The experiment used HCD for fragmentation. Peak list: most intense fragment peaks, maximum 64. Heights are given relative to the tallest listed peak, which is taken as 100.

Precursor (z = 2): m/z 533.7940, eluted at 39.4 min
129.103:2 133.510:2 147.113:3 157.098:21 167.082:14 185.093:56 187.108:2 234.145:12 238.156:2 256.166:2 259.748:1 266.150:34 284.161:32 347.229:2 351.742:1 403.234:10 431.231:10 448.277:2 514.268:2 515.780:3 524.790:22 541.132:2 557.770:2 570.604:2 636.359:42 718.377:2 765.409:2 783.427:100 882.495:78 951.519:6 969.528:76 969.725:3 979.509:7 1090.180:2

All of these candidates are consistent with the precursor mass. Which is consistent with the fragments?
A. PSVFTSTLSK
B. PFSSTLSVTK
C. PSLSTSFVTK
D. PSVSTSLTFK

Answer A: PSVFTSTLSK.

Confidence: 99%
Matched peaks: 783.427 y7, 882.495 y8, 969.528 y9, 185.093 b2, 636.359 y6, 266.150 b3-H2O, 284.161 b3, 524.790 precursor-H2O^2+, 157.098 a2, 167.082 b2-H2O, 234.145 y2, 431.231 b4, 403.234 a4, 951.519 y9-H2O, 147.113 y1, 129.103 y1-H2O, 514.268 b5-H2O, 448.277 y4, 256.166 a3, 187.108 int SV, 765.409 y7-H2O, 347.229 y3